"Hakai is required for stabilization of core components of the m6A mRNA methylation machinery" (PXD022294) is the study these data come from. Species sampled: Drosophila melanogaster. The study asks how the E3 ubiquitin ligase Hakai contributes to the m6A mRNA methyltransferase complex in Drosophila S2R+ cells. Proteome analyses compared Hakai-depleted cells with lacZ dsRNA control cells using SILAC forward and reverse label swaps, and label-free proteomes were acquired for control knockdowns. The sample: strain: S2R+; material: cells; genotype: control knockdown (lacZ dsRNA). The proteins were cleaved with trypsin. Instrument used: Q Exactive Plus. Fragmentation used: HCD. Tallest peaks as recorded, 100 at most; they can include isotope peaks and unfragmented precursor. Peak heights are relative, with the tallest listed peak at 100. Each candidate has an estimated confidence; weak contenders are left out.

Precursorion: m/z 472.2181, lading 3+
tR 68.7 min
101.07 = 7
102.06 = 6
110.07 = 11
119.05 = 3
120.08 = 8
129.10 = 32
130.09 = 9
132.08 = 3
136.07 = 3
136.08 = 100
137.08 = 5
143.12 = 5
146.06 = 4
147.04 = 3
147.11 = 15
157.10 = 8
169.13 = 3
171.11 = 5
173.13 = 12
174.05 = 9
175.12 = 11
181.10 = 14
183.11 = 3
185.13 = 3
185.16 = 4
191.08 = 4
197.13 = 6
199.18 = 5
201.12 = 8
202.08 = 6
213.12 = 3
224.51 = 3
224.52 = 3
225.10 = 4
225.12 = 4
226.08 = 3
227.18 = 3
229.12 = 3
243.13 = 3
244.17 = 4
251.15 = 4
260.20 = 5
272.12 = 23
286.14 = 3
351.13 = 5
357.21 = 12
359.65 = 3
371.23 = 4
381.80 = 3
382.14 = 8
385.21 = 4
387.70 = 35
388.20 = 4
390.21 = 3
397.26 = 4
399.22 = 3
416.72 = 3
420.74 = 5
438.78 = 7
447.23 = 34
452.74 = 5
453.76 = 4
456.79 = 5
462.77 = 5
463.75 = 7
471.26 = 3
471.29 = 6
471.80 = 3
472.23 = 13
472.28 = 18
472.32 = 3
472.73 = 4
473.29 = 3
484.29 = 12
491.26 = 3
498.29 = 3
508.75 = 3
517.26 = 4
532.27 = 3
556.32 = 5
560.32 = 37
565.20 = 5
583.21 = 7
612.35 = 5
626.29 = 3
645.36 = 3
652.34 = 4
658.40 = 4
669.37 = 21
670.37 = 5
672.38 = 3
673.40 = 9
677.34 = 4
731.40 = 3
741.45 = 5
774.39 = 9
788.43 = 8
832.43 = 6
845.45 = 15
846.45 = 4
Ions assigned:
  147.11 y(1)
  260.20 y(2)
  397.26 y(3)
  484.29 y(4)
  612.35 y(5)
  669.37 y(6)
  832.43 y(7)
  416.72 y(7)^2
  517.26 y(9)^2
  626.29 y(10)^2
  382.14 b(2)
  583.21 b(4)
  129.10 y(1)-H2O
  130.09 y(1)-NH3
  652.34 y(6)-NH3
  508.75 y(9)-NH3^2
  565.20 b(4)-H2O
  101.07 Imm-Q
  110.07 Imm-H
  136.08 Imm-Y
  137.08 Imm-Y 13C
  670.37 y(6) 13C
Top hit: YW(+31.99)SNYGQSHLK (confidence 0.90)
Modifications: dioxidation on W2
Calculated mass: 1413.6313 Da
Precursor mass error: +0.8 ppm
Matched intensity: 35%
Bond coverage: 9 of 10
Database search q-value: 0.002
Protein match: Tripeptidyl-peptidase 2 (TppII, Q9V6K1)
Residues: 851-861
Measured neutral mass: 1413.632 Da